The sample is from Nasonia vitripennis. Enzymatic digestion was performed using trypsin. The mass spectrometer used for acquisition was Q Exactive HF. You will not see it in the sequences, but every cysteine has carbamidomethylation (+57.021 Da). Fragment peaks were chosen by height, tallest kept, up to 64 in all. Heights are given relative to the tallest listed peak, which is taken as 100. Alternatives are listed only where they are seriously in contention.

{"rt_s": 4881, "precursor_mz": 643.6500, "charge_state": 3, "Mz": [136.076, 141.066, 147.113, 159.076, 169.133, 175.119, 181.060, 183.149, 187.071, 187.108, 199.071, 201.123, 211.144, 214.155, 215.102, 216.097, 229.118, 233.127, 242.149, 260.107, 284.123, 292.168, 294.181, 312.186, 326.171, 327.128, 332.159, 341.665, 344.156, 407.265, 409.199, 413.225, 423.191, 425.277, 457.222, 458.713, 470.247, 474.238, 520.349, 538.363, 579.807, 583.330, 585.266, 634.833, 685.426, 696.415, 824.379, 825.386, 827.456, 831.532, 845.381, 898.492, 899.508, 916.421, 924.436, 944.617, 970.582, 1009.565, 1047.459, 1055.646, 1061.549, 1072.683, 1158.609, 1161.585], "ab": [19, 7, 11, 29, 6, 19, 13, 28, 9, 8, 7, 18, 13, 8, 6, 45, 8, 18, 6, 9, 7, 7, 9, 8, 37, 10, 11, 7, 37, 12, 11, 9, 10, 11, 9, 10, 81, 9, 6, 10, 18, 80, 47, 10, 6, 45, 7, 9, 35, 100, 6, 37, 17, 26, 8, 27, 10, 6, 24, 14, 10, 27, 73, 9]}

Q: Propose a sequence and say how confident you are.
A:
* DAPLDMQPYAMILGTHR (confidence 0.99)

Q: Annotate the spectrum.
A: 136.076: immonium Y | 159.076: a2+ | 175.119: y1+ | 187.071: b2+ | 284.123: b3+ | 292.168: y5++ | 326.171: int. PLD | 332.159: int. PYA | 413.225: y3+ | 470.247: y4+ | 579.807: y10++ | 583.330: y5+ | 585.266: int. PLDMQ | 634.833: y11-H2O++ | 696.415: y6+ | 827.456: y7+ | 898.492: y8+ | 1061.549: y9+ | 1158.609: y10+

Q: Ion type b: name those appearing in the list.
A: b2 and b3.

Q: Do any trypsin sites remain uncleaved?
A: None.